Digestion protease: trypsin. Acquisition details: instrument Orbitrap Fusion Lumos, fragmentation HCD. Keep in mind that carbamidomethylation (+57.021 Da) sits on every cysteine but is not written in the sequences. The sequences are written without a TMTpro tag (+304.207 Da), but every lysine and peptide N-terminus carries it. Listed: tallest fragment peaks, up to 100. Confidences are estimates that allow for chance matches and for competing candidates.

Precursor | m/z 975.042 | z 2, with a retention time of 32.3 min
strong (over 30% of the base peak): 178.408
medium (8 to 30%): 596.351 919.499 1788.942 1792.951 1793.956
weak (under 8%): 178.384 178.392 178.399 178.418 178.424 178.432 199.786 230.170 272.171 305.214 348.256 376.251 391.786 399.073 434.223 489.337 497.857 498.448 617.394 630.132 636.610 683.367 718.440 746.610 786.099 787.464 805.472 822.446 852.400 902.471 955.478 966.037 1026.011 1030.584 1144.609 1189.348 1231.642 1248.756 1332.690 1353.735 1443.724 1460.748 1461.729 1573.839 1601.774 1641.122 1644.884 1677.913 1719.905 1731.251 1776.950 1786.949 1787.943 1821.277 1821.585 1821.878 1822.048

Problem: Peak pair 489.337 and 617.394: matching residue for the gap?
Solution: Subtraction gives 128.057, which matches the residue mass of glutamine (Q) (128.059).

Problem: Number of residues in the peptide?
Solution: Residues: 16.

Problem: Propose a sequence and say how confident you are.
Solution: ALQTSPQPPEGPGLPR
P(correct): 99%

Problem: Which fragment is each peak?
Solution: 272.171 (y2); 305.214 (whole tag); 348.256 (a1); 376.251 (b1); 489.337 (b2); 596.351 (y6); 617.394 (b3); 718.440 (b4); 787.464 (b5-H2O); 805.472 (b5); 822.446 (y8); 902.471 (y9-NH3); 919.499 (y9); 966.037 (p-H2O++); 1030.584 (b7); 1144.609 (y11); 1231.642 (y12); 1332.690 (y13); 1353.735 (b10); 1443.724 (y14-NH3); 1460.748 (y14); 1573.839 (y15); 1677.913 (b14)

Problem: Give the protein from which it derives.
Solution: Inositol hexakisphosphate and diphosphoinositol-pentakisphosphate kinase 1 (PPIP5K1, Q6PFW1), residues 960 to 975.